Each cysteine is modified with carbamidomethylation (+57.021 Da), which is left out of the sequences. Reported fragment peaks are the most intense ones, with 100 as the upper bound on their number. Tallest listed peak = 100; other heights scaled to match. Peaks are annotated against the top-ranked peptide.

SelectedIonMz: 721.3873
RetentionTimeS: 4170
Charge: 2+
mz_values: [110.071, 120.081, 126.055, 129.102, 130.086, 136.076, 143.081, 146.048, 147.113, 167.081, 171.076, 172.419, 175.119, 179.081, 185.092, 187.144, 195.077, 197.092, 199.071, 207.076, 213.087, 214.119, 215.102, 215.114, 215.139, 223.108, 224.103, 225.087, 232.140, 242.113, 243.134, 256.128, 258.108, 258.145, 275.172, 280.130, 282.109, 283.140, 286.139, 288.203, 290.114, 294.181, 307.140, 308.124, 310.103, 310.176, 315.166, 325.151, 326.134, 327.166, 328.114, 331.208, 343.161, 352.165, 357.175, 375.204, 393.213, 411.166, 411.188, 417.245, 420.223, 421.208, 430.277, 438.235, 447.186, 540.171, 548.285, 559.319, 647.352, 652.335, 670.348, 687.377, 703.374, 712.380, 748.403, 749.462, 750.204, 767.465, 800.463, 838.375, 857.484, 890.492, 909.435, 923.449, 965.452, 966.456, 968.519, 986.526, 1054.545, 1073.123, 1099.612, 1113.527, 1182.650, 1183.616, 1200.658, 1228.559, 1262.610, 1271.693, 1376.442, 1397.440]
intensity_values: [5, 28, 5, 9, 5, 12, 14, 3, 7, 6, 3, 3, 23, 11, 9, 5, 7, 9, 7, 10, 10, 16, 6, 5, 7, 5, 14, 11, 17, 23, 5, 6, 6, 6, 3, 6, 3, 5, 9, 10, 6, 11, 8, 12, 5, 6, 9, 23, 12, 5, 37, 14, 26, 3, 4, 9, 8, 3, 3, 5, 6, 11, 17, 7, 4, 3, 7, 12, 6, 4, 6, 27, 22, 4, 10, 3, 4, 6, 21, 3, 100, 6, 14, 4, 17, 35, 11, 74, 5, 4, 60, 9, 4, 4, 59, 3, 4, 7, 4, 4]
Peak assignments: y1 +R at 175.12; y2 +G at 232.14; y3 +V at 331.21; y4 +V at 430.28; y5 +E at 559.32; y6 +Q at 687.38; y7 +L at 800.46; y8 +G at 857.48; y9 +E at 986.53; y10 +L at 1099.61; y11 +T at 1200.66; y12 +A at 1271.69; b1 +[Acetyl]-Q at 171.08; b2 +A at 242.11; b3 +T at 343.16; y2-NH3 at 215.11; y6-NH3 at 670.35; y9-H2O at 968.52; y11-H2O at 1182.65; b2-H2O at 224.10; b2-NH3 at 225.09; b3-H2O at 325.15; b3-NH3 at 326.13; b4-H2O at 438.24; a1 at 143.08; a2 at 214.12; a3 at 315.17; parent-H2O(2+) at 712.38; internal TL-CO at 187.14; internal TL at 215.14; internal LE at 243.13; internal QE at 258.11; internal QEV at 357.18
Best match: [Acetyl]-QATLEGLQEVVGR (secure, 99%)
Monoisotopic mass: 1440.7573 Da; Share of listed intensity explained: 55%; Bond coverage: 12 of 12; Species: Homo sapiens; Observed mass: 1440.760 Da; Order taken from the database: none

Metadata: Biological source: Homo sapiens. The sample: clinical group: histologically normal; time: adult; material: testis; extract: SDS-PAGE gel protein fractionation; method: gel fractionation, LTQ Orbitrap Elite; fraction: 06. The proteins underwent trypsin digestion. Precursor fragmentation: HCD.